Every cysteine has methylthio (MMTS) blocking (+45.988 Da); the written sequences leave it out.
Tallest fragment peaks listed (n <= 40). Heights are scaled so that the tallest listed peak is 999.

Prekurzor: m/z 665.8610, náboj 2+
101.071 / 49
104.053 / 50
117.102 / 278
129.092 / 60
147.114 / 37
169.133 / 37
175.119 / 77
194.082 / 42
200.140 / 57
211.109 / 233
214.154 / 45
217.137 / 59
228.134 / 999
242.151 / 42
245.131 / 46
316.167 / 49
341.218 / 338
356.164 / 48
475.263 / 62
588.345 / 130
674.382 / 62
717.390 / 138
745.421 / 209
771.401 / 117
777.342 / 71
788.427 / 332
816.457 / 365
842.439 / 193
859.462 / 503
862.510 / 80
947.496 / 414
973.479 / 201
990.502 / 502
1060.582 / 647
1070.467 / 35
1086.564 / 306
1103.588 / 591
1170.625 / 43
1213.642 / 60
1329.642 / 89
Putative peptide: VQLMAAELK[Carbamyl]ER (fairly confident, 90%)
Molecular formula: C56H99N17O18S; Precursor mass error: -0.0 ppm; Intensity explained: 67%; Bond coverage: 8 of 10; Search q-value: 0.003; Measured neutral mass: 1329.707 Da; Stretches of unproven order: V1-Q2, K9-E10
Ions assigned:
101.071 / 49 (Imm-Q)
104.053 / 50 (Imm-M)
117.102 / 278 (?)
129.092 / 60 (?)
147.114 / 37 (?)
169.133 / 37 (?)
175.119 / 77 (y1)
194.082 / 42 (?)
200.140 / 57 (a2)
211.109 / 233 (b2-NH3)
214.154 / 45 (int. QL-CO)
217.137 / 59 (int. LM-CO)
228.134 / 999 (b2)
242.151 / 42 (int. QL)
245.131 / 46 (int. LM)
316.167 / 49 (int. LMA)
341.218 / 338 (b3)
356.164 / 48 (?)
475.263 / 62 (y3)
588.345 / 130 (y4)
674.382 / 62 (?)
717.390 / 138 (y5)
745.421 / 209 (?)
771.401 / 117 (y6-NH3)
777.342 / 71 (?)
788.427 / 332 (y6)
816.457 / 365 (?)
842.439 / 193 (y7-NH3)
859.462 / 503 (y7)
862.510 / 80 (?)
947.496 / 414 (?)
973.479 / 201 (y8-NH3)
990.502 / 502 (y8)
1060.582 / 647 (?)
1070.467 / 35 (?)
1086.564 / 306 (y9-NH3)
1103.588 / 591 (y9)
1170.625 / 43 (?)
1213.642 / 60 (y10-H2O)
1329.642 / 89 (?)

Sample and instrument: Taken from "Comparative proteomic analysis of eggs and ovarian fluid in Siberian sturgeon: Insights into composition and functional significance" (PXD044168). This one is from Acipenser baerii. Comparative proteomic study of eggs and ovarian fluid collected from the same five hormonally stimulated Siberian sturgeon females in the spawning season. The aim was to characterise the protein composition of both materials and identify differentially abundant proteins and their functions. Enzymatic digestion was performed using trypsin. Analysis was carried out on Orbitrap Exploris 480.